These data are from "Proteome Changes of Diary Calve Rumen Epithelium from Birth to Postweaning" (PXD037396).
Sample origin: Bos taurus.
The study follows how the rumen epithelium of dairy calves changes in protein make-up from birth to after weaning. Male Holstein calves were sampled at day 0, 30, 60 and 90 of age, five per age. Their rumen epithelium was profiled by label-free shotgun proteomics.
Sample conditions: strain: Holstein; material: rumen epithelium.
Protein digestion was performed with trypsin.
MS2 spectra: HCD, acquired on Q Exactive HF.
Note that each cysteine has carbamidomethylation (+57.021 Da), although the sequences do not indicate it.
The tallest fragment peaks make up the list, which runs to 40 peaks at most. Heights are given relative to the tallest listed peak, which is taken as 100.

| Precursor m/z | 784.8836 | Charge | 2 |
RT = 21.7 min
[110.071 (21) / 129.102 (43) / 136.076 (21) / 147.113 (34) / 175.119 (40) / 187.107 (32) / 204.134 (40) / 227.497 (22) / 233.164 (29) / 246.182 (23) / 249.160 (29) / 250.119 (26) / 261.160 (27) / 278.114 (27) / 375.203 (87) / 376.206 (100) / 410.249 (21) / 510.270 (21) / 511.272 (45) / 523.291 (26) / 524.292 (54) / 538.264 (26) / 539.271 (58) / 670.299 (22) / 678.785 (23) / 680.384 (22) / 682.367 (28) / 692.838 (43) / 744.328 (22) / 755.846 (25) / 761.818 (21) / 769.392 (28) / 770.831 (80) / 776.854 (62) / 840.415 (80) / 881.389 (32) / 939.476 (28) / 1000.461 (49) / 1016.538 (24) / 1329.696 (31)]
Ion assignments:
147.113	y_1
204.134	y_2
670.299	y_6
840.415	y_8
939.476	y_9
129.102	y_1-H2O
187.107	y_2-NH3
249.160	a_2
110.071	Imm-H
136.076	Imm-Y
Proposed sequence: IYESHVGISSYEGK
Conf.: 90%
Elemental formula: C70H105N17O24; Calculated monoisotopic mass: 1567.7518 Da; Error: +0.5 ppm; Backbone bonds with an ion: 5 of 13; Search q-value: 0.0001; Precursor neutral mass: 1567.753 Da